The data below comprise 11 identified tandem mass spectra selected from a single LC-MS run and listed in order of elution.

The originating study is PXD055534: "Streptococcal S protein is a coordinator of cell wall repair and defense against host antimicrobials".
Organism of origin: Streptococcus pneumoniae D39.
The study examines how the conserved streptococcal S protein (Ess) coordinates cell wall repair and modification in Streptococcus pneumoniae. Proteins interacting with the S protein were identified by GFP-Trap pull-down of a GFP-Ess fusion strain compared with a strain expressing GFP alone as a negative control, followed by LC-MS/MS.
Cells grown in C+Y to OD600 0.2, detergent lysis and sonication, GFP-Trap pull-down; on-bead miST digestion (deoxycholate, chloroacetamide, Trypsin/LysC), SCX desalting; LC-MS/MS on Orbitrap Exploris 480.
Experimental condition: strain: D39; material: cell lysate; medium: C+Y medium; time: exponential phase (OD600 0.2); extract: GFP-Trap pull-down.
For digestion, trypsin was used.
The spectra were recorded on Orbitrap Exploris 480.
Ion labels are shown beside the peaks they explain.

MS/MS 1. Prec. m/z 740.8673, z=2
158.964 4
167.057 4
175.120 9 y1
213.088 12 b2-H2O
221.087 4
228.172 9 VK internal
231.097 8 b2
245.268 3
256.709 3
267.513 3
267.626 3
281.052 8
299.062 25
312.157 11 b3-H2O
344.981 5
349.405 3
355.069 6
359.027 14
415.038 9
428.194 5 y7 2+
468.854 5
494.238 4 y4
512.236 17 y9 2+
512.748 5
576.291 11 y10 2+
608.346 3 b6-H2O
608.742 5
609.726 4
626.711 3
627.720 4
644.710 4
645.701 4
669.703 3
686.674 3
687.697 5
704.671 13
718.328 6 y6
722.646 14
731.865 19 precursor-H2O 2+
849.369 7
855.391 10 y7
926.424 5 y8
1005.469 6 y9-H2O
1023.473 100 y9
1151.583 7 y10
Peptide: ETVKPAHSHGFDR [near certain]
Mods: none; Precursor error: -1.2 ppm; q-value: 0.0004; Order not shown by the fragments: E1-T2, S8-H9, G10-D12

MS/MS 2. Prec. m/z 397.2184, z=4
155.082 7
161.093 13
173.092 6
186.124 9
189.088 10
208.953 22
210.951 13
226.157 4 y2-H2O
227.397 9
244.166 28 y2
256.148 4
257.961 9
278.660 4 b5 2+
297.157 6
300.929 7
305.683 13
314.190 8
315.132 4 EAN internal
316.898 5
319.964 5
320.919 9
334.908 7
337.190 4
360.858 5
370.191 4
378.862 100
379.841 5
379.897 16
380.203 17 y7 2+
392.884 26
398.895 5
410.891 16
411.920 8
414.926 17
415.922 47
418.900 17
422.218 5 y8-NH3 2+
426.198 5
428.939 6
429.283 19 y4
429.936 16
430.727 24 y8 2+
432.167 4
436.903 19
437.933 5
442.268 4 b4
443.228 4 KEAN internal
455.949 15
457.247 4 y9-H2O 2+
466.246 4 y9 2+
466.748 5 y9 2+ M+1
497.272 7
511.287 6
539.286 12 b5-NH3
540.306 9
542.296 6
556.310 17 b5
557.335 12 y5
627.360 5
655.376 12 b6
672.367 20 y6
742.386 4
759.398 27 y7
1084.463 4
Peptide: LKEANVATSDQGKPK [near certain]
Mods: none; Precursor error: -1.7 ppm; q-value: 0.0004; Order not shown by the fragments: L1-A4, G12-K13, P14-K15

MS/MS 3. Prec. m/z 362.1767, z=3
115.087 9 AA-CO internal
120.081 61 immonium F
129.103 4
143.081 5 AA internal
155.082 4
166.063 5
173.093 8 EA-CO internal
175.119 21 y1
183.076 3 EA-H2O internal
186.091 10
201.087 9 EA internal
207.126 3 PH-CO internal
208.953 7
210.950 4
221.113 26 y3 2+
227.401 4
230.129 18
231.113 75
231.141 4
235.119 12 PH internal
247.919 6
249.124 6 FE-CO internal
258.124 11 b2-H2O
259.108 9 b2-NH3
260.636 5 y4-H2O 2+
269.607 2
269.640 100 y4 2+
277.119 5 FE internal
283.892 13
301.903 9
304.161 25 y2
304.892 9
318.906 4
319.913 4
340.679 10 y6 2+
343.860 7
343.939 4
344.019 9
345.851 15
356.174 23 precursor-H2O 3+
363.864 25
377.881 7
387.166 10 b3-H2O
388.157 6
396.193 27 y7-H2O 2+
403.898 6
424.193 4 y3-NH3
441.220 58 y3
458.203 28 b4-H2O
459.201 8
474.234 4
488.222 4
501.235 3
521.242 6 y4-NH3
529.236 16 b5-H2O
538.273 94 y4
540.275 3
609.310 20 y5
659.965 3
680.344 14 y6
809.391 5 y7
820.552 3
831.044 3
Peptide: QFEAAPHER [near certain]
Mods: none; Precursor error: -1.4 ppm; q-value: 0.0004; Order not shown by the fragments: Q1-F2

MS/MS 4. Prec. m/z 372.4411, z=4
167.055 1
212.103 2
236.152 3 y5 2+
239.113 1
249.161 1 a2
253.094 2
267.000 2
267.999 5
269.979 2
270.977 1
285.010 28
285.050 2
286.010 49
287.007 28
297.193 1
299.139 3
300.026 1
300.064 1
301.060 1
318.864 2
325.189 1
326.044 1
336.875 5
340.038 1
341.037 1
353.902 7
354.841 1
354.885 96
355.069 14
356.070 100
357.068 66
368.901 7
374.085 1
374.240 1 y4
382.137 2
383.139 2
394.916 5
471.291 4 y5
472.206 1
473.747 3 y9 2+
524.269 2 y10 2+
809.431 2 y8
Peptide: IYYTHSNHPGGLK [very likely]
Mods: none; Precursor error: -0.8 ppm; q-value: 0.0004; Order not shown by the fragments: I1-Y3, S6-H8, G10-K13

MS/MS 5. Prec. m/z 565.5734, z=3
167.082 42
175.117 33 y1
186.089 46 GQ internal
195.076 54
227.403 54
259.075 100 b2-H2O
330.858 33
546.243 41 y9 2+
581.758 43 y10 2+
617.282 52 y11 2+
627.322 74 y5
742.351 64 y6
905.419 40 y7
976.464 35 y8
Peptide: EM(ox)GQAADAYDHVTDR [near certain]
Mods: oxidation on M2; Precursor error: -1.1 ppm; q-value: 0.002; Order not shown by the fragments: E1-Q4, H11-D14

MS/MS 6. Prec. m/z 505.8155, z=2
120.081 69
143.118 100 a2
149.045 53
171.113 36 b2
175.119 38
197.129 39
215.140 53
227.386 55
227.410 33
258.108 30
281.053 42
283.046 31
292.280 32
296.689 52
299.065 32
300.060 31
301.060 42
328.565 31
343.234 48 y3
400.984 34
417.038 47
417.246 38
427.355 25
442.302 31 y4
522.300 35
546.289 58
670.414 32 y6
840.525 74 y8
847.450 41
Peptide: AVGLIDVPVK [very likely]
Mods: none; Precursor error: -0.7 ppm; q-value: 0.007; Order not shown by the fragments: A1-V2, G3-L4, I5-D6, P8-K10

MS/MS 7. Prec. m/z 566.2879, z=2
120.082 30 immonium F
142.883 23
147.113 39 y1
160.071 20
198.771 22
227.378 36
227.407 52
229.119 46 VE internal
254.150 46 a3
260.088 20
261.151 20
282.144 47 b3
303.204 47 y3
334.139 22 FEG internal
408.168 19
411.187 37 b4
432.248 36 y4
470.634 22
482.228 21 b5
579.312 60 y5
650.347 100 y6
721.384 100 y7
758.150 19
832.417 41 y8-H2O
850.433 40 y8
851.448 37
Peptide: (pyro)-QAVEAAFEGVK [near certain]
Mods: cyclisation to pyroglutamate on the N-terminus; Precursor error: +0.4 ppm; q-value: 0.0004; Order not shown by the fragments: Q1-V3, G9-V10

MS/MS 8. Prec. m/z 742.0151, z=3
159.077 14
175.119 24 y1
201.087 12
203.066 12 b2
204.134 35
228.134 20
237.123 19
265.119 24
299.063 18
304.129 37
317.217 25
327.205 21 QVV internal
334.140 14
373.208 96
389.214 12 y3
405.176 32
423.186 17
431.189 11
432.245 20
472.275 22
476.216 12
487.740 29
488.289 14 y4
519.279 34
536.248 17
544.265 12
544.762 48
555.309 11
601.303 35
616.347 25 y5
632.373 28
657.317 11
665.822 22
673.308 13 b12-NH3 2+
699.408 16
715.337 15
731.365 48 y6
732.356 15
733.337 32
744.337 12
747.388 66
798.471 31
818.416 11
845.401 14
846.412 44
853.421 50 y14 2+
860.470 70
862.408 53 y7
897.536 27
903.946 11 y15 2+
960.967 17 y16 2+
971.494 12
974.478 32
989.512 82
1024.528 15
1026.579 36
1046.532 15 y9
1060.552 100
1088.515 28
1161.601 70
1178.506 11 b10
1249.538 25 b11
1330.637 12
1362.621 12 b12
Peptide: SDTNTPNRYEAIMDQVVDR [near certain]
Mods: none; Precursor error: +0.4 ppm; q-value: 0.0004; Order not shown by the fragments: S1-D2, P6-E10, V17-D18
Looks chimeric with: ASYTAELDLSDIGK/2 at m/z 741.87, with b2 159.077, y2 204.134, y3 317.217, b4 423.186, y4 432.245, y5 519.279, y7 747.388, y8 860.470, y9 989.512, y10 1060.552, y11 1161.601

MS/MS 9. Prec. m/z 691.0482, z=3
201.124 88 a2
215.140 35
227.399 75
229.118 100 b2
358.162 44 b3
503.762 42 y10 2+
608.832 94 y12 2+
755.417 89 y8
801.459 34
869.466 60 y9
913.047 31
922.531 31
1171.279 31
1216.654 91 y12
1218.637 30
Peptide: VEELSLLAPLHNPANAAGVR [very likely]
Mods: none; Precursor error: +0.3 ppm; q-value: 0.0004; Order not shown by the fragments: V1-E2, L4-A8, P9-L10, P13-R20

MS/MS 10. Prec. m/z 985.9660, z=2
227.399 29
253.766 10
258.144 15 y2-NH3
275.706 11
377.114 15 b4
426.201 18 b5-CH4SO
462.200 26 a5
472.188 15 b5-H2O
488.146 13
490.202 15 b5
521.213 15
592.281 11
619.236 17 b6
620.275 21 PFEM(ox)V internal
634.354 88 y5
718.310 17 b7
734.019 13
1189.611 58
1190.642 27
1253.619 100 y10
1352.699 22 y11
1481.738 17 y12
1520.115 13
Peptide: GDM(ox)GIEVPFEM(ox)VPVYQK [very likely]
Mods: oxidation on M3 and oxidation on M11; Precursor error: +0.5 ppm; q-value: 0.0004; Order not shown by the fragments: G1-G4, P8-V12, P13-K17

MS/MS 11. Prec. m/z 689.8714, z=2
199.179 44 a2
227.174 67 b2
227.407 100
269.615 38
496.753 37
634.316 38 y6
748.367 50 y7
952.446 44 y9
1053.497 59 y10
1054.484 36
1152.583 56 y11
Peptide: ILVTGFNPFGGEK [very likely]
Mods: none; Precursor error: -0.7 ppm; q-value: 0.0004; Order not shown by the fragments: G5-F6, P8-K13